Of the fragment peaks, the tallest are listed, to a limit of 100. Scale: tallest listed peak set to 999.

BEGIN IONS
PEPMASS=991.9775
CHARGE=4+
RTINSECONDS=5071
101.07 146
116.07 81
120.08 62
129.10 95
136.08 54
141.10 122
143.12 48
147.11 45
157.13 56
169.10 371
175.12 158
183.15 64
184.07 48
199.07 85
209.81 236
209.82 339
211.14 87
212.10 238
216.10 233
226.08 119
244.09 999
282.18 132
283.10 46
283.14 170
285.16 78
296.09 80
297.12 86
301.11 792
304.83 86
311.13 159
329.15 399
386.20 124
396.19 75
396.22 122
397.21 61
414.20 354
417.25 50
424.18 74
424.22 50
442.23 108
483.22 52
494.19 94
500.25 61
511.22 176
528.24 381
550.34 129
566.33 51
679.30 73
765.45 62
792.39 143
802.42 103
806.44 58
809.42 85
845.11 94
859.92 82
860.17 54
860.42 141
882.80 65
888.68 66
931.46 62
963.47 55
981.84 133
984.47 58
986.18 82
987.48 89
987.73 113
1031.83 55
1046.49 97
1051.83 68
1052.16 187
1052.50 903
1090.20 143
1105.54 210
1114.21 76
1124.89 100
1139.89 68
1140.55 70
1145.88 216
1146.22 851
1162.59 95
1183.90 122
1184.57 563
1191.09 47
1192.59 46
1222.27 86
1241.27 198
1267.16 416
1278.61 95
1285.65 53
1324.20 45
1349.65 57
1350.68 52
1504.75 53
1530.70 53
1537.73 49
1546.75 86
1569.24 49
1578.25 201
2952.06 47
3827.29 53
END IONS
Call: NEGLNPALPSSGSTEEKNESSPIYLASM(ox)LEHDYLVR via the M+1 peak (prob. 0.90)
Mods: oxidation on M28
Chemical formula: C170H267N45O62S
Calculated mass: 3962.8844 Da
Share of listed intensity explained: 58%
Species: Bacillus subtilis
Neutral mass: 3963.881 Da (M+1 peak)
Ion assignments: y1 = 175.12 | y4 = 550.34 | y6 = 802.42 | y7 = 931.46 | y10 = 1278.61 | y11 = 1349.65 | y20(2+) = 1191.09 | y28(2+) = 1578.25 | y28(3+) = 1052.50 | y29(3+) = 1090.20 | y31(3+) = 1146.22 | b2 = 244.09 | b3 = 301.11 | b4 = 414.20 | b5 = 528.24 | b8 = 809.42 | y11-CH4SO = 1285.65 | y28-H2O(2+) = 1569.24 | b2-H2O = 226.08 | b3-H2O = 283.10 | b4-H2O = 396.19 | b5-NH3 = 511.22 | b7-NH3 = 679.30 | b8-NH3 = 792.39 | a2 = 216.10 | a4 = 386.20 | a5 = 500.25 | precursor-NH3(4+) = 987.48 | PA-CO internal = 141.10 | PA internal = 169.10 | LP-CO internal = 183.15 | LP internal = 211.14 | NP internal = 212.10 | PAL internal = 282.18 | NPA internal = 283.14 | GLN internal = 285.16 | PSSG internal = 329.15 | LNPA internal = 396.22 | imm(Y) = 136.08 | precursor-NH3(4+) M+1 = 987.73

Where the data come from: The sample material stems from Bacillus subtilis subsp. subtilis str. 168. Sample conditions: strain: 168; material: cell debris (insoluble fraction); treatment: in-cell crosslinking with DSSO; fraction: SCX 7. The peptides come from proteins digested with trypsin. The instrument used was Q Exactive HF.